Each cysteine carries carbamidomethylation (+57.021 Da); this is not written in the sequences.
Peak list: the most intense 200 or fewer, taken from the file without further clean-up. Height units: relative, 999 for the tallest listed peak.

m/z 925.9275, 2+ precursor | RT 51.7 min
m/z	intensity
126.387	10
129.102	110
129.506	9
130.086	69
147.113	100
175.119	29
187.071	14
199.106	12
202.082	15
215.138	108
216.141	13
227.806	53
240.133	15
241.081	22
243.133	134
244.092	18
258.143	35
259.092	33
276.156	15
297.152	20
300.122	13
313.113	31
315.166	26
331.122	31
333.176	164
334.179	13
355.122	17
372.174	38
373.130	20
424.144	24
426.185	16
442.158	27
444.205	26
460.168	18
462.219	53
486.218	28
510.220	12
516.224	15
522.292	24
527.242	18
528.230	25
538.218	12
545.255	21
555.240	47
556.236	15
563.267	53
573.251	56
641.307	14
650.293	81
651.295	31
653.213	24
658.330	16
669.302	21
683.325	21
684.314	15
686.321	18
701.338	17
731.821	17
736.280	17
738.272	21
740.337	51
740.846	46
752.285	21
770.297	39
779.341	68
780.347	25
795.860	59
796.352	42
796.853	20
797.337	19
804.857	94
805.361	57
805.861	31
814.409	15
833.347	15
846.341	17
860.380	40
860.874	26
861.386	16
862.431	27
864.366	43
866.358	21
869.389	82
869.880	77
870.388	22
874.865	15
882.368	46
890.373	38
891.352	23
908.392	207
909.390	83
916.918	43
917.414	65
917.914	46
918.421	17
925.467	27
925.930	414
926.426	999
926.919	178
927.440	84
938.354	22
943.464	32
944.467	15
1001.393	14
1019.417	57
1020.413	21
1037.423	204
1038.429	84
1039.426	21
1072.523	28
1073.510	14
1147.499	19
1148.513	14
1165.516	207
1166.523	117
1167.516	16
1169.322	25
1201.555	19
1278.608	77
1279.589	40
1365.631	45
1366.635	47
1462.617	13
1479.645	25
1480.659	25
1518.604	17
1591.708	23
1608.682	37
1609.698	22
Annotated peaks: {"129.102": "y1-18", "130.086": "y1-17", "147.113": "y1", "187.071": "internal EG", "202.082": "internal NS", "215.138": "a2", "216.141": "a2 13C", "241.081": "internal EE-18", "243.133": "b2", "244.092": "internal EN", "258.143": "y2-18", "259.092": "internal EE", "276.156": "y2", "313.113": "internal ENS-18", "315.166": "y3-18", "331.122": "internal ENS", "333.176": "y3", "334.179": "y3 13C", "372.174": "b3", "444.205": "y4-18", "460.168": "internal EENS", "462.219": "y4", "486.218": "b4", "510.220": "y9-18(2+)", "545.255": "y5-18", "555.240": "b5-18", "563.267": "y5", "573.251": "b5", "650.293": "y6", "651.295": "y6 13C", "669.302": "b6-17", "683.325": "y12(2+)", "686.321": "b12-18(2+)", "731.821": "y13-17(2+)", "740.337": "y13(2+)", "740.846": "y13(2+) 13C", "779.341": "y7", "780.347": "y7 13C", "795.860": "y14-18(2+)", "804.857": "y14(2+)", "805.361": "y14(2+) 13C", "805.861": "y14(2+) 13C2", "860.380": "y15-18(2+)", "860.874": "y15-18(2+) 13C", "869.389": "y15(2+)", "890.373": "y8-18", "891.352": "y8-17", "908.392": "y8", "909.390": "y8 13C", "916.918": "p-18(2+)", "917.414": "p-17(2+)", "917.914": "p-17(2+) 13C", "918.421": "p-17(2+) 13C2", "925.930": "p(2+)", "943.464": "b8", "944.467": "b8 13C", "1019.417": "y9-18", "1020.413": "y9-18 13C", "1037.423": "y9", "1038.429": "y9 13C", "1039.426": "y9 13C2", "1072.523": "b9", "1147.499": "y10-18", "1165.516": "y10", "1166.523": "y10 13C", "1167.516": "y10 13C2", "1201.555": "b10", "1278.608": "y11", "1365.631": "y12", "1366.635": "y12 13C", "1591.708": "y14-17"}
Peptide matches:
1. IEENSLKEEESTEGEK	0.99
PTMs: none | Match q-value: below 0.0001 | Neutral mass: 1849.840 Da | Order not shown by the fragments: none

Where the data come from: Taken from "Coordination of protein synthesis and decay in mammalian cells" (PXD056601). The analysed material came from Mus musculus. Enzyme used for proteolysis: trypsin. The instrument in this experiment was Orbitrap Exploris 480; ions were fragmented by HCD.